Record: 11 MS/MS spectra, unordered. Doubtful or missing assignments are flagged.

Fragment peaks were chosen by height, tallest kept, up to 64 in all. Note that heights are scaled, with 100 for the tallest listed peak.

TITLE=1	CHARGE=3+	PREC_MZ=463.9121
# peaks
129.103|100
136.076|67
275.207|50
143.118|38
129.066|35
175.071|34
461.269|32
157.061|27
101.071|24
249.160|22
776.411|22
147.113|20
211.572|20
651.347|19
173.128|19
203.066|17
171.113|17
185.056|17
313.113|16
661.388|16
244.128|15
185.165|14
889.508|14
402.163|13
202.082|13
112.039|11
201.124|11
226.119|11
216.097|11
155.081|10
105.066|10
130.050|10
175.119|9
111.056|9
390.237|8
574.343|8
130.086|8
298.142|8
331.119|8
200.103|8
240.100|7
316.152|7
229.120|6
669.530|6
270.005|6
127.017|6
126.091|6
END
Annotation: 147.113 -> y1, 275.207 -> y2, 390.237 -> y3, 461.269 -> y4, 661.388 -> y6, 776.411 -> y7, 889.508 -> y8, 203.066 -> b2, 331.119 -> b3, 402.163 -> b4, 129.103 -> y1-H2O, 130.086 -> y1-NH3, 185.056 -> b2-H2O, 313.113 -> b3-H2O, 175.071 -> a2, 298.142 -> internal IDS-H2O, 316.152 -> internal IDS, 101.071 -> imm(Q)
ID: N[Deamidated]SQAVIDSIADKK
How sure: 85%
Alternatives: NSQ[Deamidated]AVIDSIADKK - 15%
Same sequence; the site is what is uncertain.
Taxon: Cupriavidus necator

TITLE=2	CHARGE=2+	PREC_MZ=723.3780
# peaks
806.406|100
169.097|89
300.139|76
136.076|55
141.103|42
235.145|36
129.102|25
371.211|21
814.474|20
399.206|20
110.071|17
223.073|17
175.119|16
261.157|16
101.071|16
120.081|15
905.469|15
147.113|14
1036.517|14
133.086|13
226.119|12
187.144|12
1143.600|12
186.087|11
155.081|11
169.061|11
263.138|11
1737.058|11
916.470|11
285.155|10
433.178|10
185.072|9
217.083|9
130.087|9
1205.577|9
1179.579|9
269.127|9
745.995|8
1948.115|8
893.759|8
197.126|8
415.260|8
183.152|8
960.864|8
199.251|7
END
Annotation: 147.113 -> y1, 261.157 -> y2, 806.406 -> y7, 905.469 -> y8, 1036.517 -> y9, 129.102 -> y1-H2O, 130.087 -> y1-NH3, 101.071 -> a2, 300.139 -> internal PAM, 399.206 -> internal PAMV, 433.178 -> internal PAM[Dioxidation]T
ID: AGLPAMVPAM[Dioxidation]TINK
How sure: 40%

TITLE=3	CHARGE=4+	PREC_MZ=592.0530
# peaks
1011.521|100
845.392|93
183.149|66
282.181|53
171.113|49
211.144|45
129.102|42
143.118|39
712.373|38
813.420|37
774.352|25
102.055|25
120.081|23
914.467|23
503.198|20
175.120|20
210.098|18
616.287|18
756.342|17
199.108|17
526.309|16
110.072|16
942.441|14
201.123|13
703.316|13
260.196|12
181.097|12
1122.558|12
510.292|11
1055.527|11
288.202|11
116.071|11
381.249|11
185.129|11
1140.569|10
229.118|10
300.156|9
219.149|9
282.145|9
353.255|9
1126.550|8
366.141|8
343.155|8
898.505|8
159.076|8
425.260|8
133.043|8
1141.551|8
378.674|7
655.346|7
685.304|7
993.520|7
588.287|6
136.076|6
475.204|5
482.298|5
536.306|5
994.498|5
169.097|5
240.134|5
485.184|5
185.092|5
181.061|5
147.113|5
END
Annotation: 175.120 -> y1, 288.202 -> y2, 425.260 -> y3, 526.309 -> y4, 655.346 -> y5, 712.373 -> y6, 813.420 -> y7, 914.467 -> y8, 1011.521 -> y9, 1140.569 -> y10, 366.141 -> b3, 503.198 -> b4, 616.287 -> b5, 703.316 -> b6, 774.352 -> b7, 845.392 -> b8, 942.441 -> b9, 1055.527 -> b10, 994.498 -> y9-NH3, 1122.558 -> y10-H2O, 485.184 -> b4-H2O, 685.304 -> b6-H2O, 343.155 -> b6-H2O^2, 756.342 -> b7-H2O, 378.674 -> b7-H2O^2, 475.204 -> a4, 588.287 -> a5, 143.118 -> internal AV-CO, 159.076 -> internal SA, 169.097 -> internal AP, 171.113 -> internal AV, 181.097 -> internal PT-H2O, 183.149 -> internal PL-CO, 185.129 -> internal LA, 199.108 -> internal PT, 201.123 -> internal LS, 211.144 -> internal PL, 229.118 -> internal VE, 240.134 -> internal AAP, 282.145 -> internal AVE-H2O, 282.181 -> internal APL, 300.156 -> internal AVE, 381.249 -> internal PLAV, 510.292 -> internal PLAVE, 102.055 -> imm(E), 110.072 -> imm(H)
ID: [Delta:H(2)C(2)]-SHDHLSAAPLAVEPTTGETHLR
How sure: 90%
Taxon: Cupriavidus necator

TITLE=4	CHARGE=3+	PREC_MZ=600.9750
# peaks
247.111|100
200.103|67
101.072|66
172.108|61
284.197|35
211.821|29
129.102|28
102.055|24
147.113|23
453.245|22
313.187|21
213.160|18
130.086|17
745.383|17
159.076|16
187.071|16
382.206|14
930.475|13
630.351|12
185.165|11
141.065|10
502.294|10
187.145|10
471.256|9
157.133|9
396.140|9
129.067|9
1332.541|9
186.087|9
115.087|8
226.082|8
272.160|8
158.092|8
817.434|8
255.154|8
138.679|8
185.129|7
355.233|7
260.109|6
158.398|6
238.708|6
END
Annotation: 147.113 -> y1, 502.294 -> y5, 630.351 -> y6, 745.383 -> y7, 129.067 -> b1, 200.103 -> b2, 313.187 -> b3, 471.256 -> b5, 129.102 -> y1-H2O, 130.086 -> y1-NH3, 382.206 -> b4-H2O, 453.245 -> b5-H2O, 101.072 -> a1, 172.108 -> a2, 141.065 -> internal SA-H2O, 157.133 -> internal AI-CO, 158.092 -> internal NA-CO, 159.076 -> internal SA, 185.129 -> internal AI, 186.087 -> internal NA, 187.071 -> internal GE, 272.160 -> internal AIS, 102.055 -> imm(E)
ID: [Carbamidomethyl]-AAISALTGENADQNAGIK
How sure: 85%
Taxon: Cupriavidus necator

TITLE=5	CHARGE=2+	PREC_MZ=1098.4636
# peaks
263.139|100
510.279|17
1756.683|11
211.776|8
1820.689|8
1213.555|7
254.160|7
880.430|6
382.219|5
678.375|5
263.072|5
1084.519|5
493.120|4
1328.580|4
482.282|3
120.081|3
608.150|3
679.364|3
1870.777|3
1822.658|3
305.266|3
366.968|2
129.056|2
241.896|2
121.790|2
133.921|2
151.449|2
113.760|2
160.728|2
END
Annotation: 263.139 -> y2, 254.160 -> b2, 382.219 -> b3, 510.279 -> b4, 678.375 -> b6, 880.430 -> b8, 1084.519 -> b10, 1213.555 -> b11, 1328.580 -> b12, 1820.689 -> b16, 482.282 -> a4, 263.072 -> internal DM[Oxidation], 493.120 -> internal DM[Oxidation]DD, 120.081 -> imm(F)
ID: RPQQPASN[Deamidated]GFEDM[Oxidation]DDDIPF
How sure: 95%

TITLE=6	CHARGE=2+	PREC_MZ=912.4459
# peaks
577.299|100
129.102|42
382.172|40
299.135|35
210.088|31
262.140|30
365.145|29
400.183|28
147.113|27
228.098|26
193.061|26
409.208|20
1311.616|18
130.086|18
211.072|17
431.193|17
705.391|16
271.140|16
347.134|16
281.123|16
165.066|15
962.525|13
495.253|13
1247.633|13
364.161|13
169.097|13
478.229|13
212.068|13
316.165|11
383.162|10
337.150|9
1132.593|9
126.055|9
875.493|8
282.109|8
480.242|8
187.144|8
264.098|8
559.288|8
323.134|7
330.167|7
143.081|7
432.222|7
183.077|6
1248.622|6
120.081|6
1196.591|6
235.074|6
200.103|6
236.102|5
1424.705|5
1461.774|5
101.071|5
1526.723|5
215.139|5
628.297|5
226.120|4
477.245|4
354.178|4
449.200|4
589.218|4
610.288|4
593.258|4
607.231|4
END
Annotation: 147.113 -> y1, 262.140 -> y2, 409.208 -> y3, 480.242 -> y4, 577.299 -> y5, 705.391 -> y6, 875.493 -> y8, 962.525 -> y9, 1196.591 -> y11, 1311.616 -> y12, 1424.705 -> y13, 228.098 -> b2, 299.135 -> b3, 400.183 -> b4, 628.297 -> b6, 129.102 -> y1-H2O, 130.086 -> y1-NH3, 559.288 -> y5-H2O, 1132.593 -> y11-CH4SO, 1247.633 -> y12-CH4SO, 210.088 -> b2-H2O, 211.072 -> b2-NH3, 281.123 -> b3-H2O, 282.109 -> b3-NH3, 382.172 -> b4-H2O, 383.162 -> b4-NH3, 495.253 -> b5-H2O, 610.288 -> b6-H2O, 143.081 -> a1, 200.103 -> a2, 271.140 -> a3, 169.097 -> internal PA, 187.144 -> internal TL-CO, 215.139 -> internal TL, 235.074 -> internal SM[Oxidation], 316.165 -> internal PAF, 330.167 -> internal TLD, 431.193 -> internal PAFD, 101.071 -> imm(Q), 120.081 -> imm(F)
ID: [Acetyl]-QGATLDSM[Oxidation]SGLKPAFDK
How sure: 85%
Taxon: Cupriavidus necator

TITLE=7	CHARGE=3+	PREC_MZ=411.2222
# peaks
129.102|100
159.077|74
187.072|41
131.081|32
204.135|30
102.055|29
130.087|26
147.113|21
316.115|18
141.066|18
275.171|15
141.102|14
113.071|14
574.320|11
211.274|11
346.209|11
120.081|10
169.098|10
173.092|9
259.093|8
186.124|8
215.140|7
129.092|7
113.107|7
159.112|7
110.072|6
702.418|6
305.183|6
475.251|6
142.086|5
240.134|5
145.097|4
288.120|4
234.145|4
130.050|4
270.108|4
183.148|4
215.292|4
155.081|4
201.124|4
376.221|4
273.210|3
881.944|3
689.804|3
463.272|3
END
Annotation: none
ID: unassigned

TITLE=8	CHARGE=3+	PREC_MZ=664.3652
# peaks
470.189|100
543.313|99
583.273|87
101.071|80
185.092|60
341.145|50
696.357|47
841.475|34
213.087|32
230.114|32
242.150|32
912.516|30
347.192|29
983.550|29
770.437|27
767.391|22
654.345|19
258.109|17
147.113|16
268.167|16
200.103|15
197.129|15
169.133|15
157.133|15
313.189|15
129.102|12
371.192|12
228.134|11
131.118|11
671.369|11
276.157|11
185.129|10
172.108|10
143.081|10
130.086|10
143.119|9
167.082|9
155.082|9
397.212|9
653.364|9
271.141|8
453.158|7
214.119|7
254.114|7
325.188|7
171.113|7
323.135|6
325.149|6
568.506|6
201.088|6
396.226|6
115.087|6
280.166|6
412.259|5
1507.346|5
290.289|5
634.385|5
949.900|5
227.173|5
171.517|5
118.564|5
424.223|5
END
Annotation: 147.113 -> y1, 276.157 -> y2, 347.192 -> y3, 543.313 -> y5, 671.369 -> y6, 770.437 -> y7, 841.475 -> y8, 912.516 -> y9, 983.550 -> y10, 213.087 -> b2, 341.145 -> b3, 470.189 -> b4, 583.273 -> b5, 696.357 -> b6, 767.391 -> b7, 129.102 -> y1-H2O, 130.086 -> y1-NH3, 653.364 -> y6-H2O, 654.345 -> y6-NH3, 323.135 -> b3-H2O, 453.158 -> b4-NH3, 185.092 -> a2, 115.087 -> internal AA-CO, 143.081 -> internal AA, 143.119 -> internal AV-CO, 157.133 -> internal LA-CO, 169.133 -> internal PV-CO, 171.113 -> internal AV, 172.108 -> internal AQ-CO, 185.129 -> internal LA, 197.129 -> internal PV, 200.103 -> internal AQ, 201.088 -> internal AE, 214.119 -> internal AAA, 227.173 -> internal LL, 228.134 -> internal VQ, 230.114 -> internal QE-CO, 242.150 -> internal IQ, 258.109 -> internal QE, 268.167 -> internal PVA, 271.141 -> internal QAA, 313.189 -> internal AIQ, 325.188 -> internal VQP, 371.192 -> internal QEL, 396.226 -> internal AVQP, 101.071 -> imm(Q)
ID: [Delta:H(2)C(2)]-DAQELLAIQAAAVQPVAEK
How sure: 90%
Taxon: Cupriavidus necator

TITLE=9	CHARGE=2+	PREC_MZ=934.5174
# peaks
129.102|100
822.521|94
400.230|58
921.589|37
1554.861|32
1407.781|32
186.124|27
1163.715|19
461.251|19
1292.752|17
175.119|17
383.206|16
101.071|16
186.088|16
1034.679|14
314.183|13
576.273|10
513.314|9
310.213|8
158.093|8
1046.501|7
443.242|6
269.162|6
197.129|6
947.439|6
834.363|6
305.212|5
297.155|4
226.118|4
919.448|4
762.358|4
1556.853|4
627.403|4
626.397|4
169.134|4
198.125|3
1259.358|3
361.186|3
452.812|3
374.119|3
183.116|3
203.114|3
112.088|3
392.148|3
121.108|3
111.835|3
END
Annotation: 175.119 -> y1, 400.230 -> y3, 513.314 -> y4, 626.397 -> y5, 822.521 -> y7, 921.589 -> y8, 1034.679 -> y9, 1163.715 -> y10, 1292.752 -> y11, 1407.781 -> y12, 1554.861 -> y13, 186.088 -> b2, 314.183 -> b3, 461.251 -> b4, 576.273 -> b5, 834.363 -> b7, 947.439 -> b8, 383.206 -> y3-NH3, 297.155 -> b3-NH3, 443.242 -> b4-H2O, 101.071 -> a1, 158.093 -> a2, 919.448 -> a8, 169.134 -> internal VP-CO, 186.124 -> internal GK, 197.129 -> internal VP, 198.125 -> internal PQ-CO, 226.118 -> internal PQ, 310.213 -> internal IVP, 374.119 -> internal DEE, 392.148 -> internal FDE, 112.088 -> imm(R-NH3)
ID: [Carbamidomethyl]-AGKFDEEIVPVLIPQR
How sure: 70%

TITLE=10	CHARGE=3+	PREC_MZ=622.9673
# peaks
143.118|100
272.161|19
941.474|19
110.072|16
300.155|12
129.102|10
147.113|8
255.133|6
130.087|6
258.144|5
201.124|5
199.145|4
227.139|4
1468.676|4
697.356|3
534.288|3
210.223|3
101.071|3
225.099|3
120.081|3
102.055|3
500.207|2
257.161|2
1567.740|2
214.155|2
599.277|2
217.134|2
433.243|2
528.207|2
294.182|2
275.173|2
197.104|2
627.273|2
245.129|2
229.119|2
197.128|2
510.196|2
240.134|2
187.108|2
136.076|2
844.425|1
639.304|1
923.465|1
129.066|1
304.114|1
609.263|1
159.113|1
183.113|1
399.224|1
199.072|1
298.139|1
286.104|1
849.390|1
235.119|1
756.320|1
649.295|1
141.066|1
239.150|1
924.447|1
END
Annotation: 147.113 -> y1, 275.173 -> y2, 433.243 -> y4, 534.288 -> y5, 697.356 -> y6, 844.425 -> y7, 941.474 -> y8, 1468.676 -> y13, 1567.740 -> y14, 300.155 -> b2, 399.224 -> b3, 129.102 -> y1-H2O, 130.087 -> y1-NH3, 257.161 -> y2-H2O, 258.144 -> y2-NH3, 923.465 -> y8-H2O, 924.447 -> y8-NH3, 143.118 -> a1, 272.161 -> a2, 159.113 -> internal VS-CO, 187.108 -> internal VS, 197.104 -> internal SH-CO, 201.124 -> internal EV-CO, 217.134 -> internal PF-CO, 225.099 -> internal SH, 229.119 -> internal EV, 235.119 -> internal HP, 245.129 -> internal PF, 286.104 -> internal SSE-H2O, 304.114 -> internal SSE, 101.071 -> imm(Q), 102.055 -> imm(E), 110.072 -> imm(H), 120.081 -> imm(F), 136.076 -> imm(Y)
ID: [Carbamidomethyl]-IEVSSESHPFYTGTQK
How sure: 65%
Alternatives: IE[Carbamidomethyl]VSSESHPFYTGTQK - 5%
Same sequence; the site is what is uncertain.

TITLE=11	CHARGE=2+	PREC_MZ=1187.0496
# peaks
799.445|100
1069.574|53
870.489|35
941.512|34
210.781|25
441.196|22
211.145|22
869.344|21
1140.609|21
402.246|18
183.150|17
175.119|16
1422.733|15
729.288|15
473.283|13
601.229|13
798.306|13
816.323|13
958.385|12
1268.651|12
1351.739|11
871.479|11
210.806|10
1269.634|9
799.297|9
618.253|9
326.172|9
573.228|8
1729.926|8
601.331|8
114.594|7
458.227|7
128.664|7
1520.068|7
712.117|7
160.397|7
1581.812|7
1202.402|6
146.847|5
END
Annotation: 175.119 -> y1, 402.246 -> y4, 473.283 -> y5, 601.331 -> y6, 799.445 -> y8, 870.489 -> y9, 941.512 -> y10, 1069.574 -> y12, 1140.609 -> y13, 1268.651 -> y14, 211.145 -> b2, 326.172 -> b3, 441.196 -> b4, 601.229 -> b5, 729.288 -> b6, 816.323 -> b7, 958.385 -> b9, 798.306 -> b7-H2O, 799.297 -> b7-NH3, 869.344 -> b8-H2O, 183.150 -> a2
ID: [Delta:H(2)C(2)]-LADDC[Carbamidomethyl]QSAAM[Oxidation]QAGAAAPTQAGGLR
How sure: 90%
Taxon: Cupriavidus necator

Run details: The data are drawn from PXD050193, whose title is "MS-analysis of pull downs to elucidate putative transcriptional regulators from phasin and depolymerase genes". The sample was obtained from Cupriavidus necator H16. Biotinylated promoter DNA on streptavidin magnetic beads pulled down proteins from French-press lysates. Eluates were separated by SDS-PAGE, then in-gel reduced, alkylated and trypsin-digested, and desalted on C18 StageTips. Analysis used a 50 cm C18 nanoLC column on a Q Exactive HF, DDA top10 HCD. Protease: trypsin. Acquisition instrument: Q Exactive HF. Fragment m/z values are singly charged equivalents where a charge could be assigned, and as recorded otherwise.